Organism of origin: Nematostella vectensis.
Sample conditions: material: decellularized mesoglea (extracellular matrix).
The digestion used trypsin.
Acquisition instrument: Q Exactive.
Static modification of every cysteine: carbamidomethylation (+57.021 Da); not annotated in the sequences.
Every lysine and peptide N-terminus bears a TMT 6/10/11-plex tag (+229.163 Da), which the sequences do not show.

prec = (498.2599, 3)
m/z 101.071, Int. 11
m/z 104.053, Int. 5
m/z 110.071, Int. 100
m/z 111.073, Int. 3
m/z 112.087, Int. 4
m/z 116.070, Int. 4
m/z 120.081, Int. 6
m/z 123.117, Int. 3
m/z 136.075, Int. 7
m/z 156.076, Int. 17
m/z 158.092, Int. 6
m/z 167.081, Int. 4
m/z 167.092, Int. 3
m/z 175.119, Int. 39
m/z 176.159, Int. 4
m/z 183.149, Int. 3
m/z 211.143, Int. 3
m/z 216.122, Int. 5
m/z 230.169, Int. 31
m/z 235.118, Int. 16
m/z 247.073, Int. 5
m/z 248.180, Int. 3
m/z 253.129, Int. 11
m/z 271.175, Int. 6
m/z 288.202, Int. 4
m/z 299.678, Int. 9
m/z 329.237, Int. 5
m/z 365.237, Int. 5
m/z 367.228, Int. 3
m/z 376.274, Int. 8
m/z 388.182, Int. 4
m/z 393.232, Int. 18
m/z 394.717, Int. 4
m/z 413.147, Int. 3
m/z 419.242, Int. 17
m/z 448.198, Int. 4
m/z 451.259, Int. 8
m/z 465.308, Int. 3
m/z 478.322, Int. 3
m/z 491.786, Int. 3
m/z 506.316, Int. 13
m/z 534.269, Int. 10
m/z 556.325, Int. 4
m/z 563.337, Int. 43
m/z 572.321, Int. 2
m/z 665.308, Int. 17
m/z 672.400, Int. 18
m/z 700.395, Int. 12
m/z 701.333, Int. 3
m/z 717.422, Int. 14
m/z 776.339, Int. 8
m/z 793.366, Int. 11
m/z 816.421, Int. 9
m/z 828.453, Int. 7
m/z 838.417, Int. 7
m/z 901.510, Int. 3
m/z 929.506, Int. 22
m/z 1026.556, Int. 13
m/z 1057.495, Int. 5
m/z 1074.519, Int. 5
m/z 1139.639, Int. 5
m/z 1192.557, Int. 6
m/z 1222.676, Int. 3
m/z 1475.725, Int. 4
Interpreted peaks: 175.119 -> y1 +R | 288.202 -> y2 +L | 419.242 -> y3 +M | 534.269 -> y4 +D | 665.308 -> y5 +M | 793.366 -> y6 +Q | 393.232 -> b1 +Y | 506.316 -> b2 +I | 563.337 -> b3 +G | 700.395 -> b4 +H | 828.453 -> b5 +Q | 1074.519 -> b7 +MD | 158.092 -> y1-NH3 | 271.175 -> y2-NH3 | 776.339 -> y6-NH3 | 388.182 -> y6-H2O^2 | 1057.495 -> b7-NH3 | 365.237 -> a1 | 478.322 -> a2 | 672.400 -> a4 | 247.073 -> MD internal | 101.071 -> imm. Q | 104.053 -> imm. M | 110.071 -> imm. H | 112.087 -> imm. R-NH3 | 136.075 -> imm. Y | 230.169 -> cleaved tag | 111.073 -> imm. H+i
Suggested sequence: YIGHQMDMLR
Confidence: 0.99
Modified residues: only the fixed ones; Chemical formula: C62[13C]4H106N17[15N]O17S2; Calculated monoisotopic mass: 1491.7529 Da; Intensity explained: 65%; Backbone bonds with an ion: 9 of 9; Observed mass: 1491.758 Da